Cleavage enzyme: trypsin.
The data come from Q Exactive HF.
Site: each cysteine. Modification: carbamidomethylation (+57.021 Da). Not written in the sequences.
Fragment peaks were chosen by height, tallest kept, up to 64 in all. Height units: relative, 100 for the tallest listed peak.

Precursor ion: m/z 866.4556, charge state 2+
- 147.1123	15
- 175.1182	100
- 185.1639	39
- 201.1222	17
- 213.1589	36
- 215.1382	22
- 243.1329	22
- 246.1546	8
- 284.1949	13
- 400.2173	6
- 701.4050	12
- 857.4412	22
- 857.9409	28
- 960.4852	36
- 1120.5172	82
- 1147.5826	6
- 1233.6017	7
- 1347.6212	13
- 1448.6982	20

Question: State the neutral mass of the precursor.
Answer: 1730.897 Da = 2 × (m/z − 1.00728).

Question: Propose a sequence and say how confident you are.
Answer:
- IVATNICGSDLHIYR [90%]

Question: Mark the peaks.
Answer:
y(1): 175.1182
a(2): 185.1639
b(2): 213.1589
b(3): 284.1949
ATNI internal: 400.2173
y(5): 701.4050
prec-H2O++: 857.4412
prec-H2O++ isotope: 857.9409
y(8): 960.4852
y(9): 1120.5172
y(10): 1233.6017
y(12): 1448.6982